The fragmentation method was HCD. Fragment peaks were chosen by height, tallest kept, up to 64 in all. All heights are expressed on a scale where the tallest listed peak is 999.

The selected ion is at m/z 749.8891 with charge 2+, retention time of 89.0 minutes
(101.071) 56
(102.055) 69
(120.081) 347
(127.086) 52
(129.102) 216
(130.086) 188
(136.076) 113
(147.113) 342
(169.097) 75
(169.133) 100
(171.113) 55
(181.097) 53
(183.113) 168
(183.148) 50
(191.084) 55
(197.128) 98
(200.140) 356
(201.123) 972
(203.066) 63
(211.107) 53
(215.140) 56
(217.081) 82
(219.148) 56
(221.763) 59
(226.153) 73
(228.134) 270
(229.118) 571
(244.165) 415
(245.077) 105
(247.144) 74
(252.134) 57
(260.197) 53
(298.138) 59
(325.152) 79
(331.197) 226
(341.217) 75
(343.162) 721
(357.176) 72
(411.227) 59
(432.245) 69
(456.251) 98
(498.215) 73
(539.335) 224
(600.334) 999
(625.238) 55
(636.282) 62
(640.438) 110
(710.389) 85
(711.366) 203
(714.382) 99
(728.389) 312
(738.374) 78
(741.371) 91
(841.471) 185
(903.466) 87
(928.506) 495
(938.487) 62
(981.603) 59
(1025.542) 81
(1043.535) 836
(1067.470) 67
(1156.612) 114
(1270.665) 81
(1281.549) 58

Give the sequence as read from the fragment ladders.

Precursor neutral mass is 1497.764 Da (m/z 749.8891, charge state 2+).

y series, read from the C-terminus, beginning at water plus a proton (19.018):
y1 147.113: +128.095 = K
y2 244.165: +97.052 = P
y3 331.197: +87.032 = S
y4 432.245: +101.048 = T
y6 600.334: +168.089 = possibly A + P
y7 728.389: +128.055 = Q
y8 841.471: +113.082 = L/I
y9 928.506: +87.035 = S
y10 1043.535: +115.029 = D
y11 1156.612: +113.077 = L/I
y12 1270.665: +114.053 = N
From the final y ion to the full peptide (MH+): 228.11 = possibly D + L/I, or E + V, or M + P

In the b series, reading runs from the N-terminus and begins at a proton (1.007):
b2 229.118: +228.111 = possibly D + L/I, or E + V, or M + P
b3 343.162: +114.044 = N

That gives <228.111>NLDSLQ<168.089>TSPK; these steps do not settle the rest. I and L are not distinguished.

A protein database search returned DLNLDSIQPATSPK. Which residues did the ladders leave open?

Gap 228.111 -> DL (228.111)
Gap 168.089 -> PA (168.090)
Total: 1497.767 Da calculated, 1497.764 Da from the precursor.

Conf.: 99%
Peak labels:
101.071	Q immonium
129.102	y1-18
130.086	y1-17
147.113	y1
169.097	internal-PA
200.140	internal-LN-28
201.123	a2
203.066	internal-DS
211.107	b2-18
226.153	y2-18
228.134	internal-LN
229.118	b2
244.165	y2
325.152	b3-18
331.197	y3
341.217	internal-LNL
343.162	b3
357.176	internal-PATS
432.245	y4
600.334	y6
710.389	y7-18
711.366	y7-17
728.389	y7
741.371	p-17(2+)
841.471	y8
928.506	y9
1043.535	y10
1156.612	y11
1270.665	y12